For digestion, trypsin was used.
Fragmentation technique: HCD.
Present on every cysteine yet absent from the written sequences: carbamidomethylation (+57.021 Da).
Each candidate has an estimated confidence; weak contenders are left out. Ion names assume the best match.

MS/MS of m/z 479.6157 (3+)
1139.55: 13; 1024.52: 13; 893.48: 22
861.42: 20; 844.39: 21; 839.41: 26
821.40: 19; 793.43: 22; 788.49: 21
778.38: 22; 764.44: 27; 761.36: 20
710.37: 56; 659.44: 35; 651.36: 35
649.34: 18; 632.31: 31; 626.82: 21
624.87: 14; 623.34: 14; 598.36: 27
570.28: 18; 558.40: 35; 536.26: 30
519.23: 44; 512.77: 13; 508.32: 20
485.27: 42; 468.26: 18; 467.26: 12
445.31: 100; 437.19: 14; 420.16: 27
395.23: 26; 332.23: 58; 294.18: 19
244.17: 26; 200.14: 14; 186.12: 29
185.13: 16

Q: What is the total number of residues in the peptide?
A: Peptide length = 12 residues.

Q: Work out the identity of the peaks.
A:
* 186.12 = internal GK
* 332.23 = y3
* 420.16 = b3-NH3
* 437.19 = b3
* 445.31 = y4
* 519.23 = b4-NH3
* 536.26 = b4
* 558.40 = y5
* 624.87 = y11-NH3²⁺
* 632.31 = b5-NH3
* 649.34 = b5
* 659.44 = y6
* 761.36 = b6-NH3
* 778.38 = b6
* 788.49 = y7
* 861.42 = b7-H2O

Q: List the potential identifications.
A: [+43.0058]-QQHVIETLIGKK, probability 99%

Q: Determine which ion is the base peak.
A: That peak, m/z 445.31, is y4: the last 4 residues (IGKK), charge 1+.

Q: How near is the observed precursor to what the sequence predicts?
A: Theoretical m/z = 479.6122, thus error = +7.3 ppm.

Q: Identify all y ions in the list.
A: y3, y4, y5, y6 and y7.